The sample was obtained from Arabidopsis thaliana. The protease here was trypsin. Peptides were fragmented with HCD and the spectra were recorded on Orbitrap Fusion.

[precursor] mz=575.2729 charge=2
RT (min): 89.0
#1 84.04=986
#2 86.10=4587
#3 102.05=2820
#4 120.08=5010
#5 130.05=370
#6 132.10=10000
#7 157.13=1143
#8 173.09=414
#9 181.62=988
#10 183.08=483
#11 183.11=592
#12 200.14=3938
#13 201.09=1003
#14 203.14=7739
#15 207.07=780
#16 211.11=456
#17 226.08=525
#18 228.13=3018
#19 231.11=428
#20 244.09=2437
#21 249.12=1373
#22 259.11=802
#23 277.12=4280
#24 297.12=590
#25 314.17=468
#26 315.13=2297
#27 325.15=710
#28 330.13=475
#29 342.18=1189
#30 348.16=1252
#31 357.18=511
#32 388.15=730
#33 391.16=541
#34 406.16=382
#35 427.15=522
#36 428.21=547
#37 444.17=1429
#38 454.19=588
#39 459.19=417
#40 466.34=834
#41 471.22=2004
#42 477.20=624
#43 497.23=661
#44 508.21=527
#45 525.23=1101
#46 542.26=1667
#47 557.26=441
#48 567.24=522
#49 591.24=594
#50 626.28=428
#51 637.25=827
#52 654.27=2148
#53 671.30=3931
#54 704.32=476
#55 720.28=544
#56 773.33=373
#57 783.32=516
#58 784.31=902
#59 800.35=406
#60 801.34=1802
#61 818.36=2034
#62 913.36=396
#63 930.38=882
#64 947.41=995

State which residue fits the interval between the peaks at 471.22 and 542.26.
A gap of 71.04 fits alanine (A), residue mass 71.04.

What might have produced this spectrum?
NLNEAEFEAL (99%)

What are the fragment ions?
84.04 imm E-18, 86.10 imm L/I, 102.05 imm E, 120.08 imm F, 132.10 y1, 173.09 int(EA-28), 183.08 int(EA-18), 200.14 a2, 201.09 int(EA), 203.14 y2, 211.11 b2-17, 226.08 int(NE-18), 228.13 b2, 244.09 int(NE), 249.12 int(EF-28), 259.11 int(EF-18), 277.12 int(EF), 297.12 int(NEA-18), 314.17 y3-18, 315.13 int(NEA), 325.15 b3-17, 342.18 b3, 348.16 int(AEF), 357.18 int(LNE), 388.15 int(EFE-18), 406.16 int(EFE), 428.21 int(LNEA), 444.17 int(NEAE), 454.19 b4-17, 471.22 b4, 477.20 int(EAEF), 525.23 b5-17, 542.26 b5, 654.27 b6-17, 671.30 b6, 800.35 b7-18, 801.34 b7-17, 818.36 b7, 930.38 b8-17, 947.41 b8

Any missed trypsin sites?
There are none.

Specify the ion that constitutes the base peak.
m/z 132.10 is y1: the last residue (L), charge 1+.

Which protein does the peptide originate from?
Magnesium-protoporphyrin IX monomethyl ester [oxidative] cyclase, chloroplastic (CRD1, Q9M591), residues 89 to 98.

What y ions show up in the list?
y1 and y2.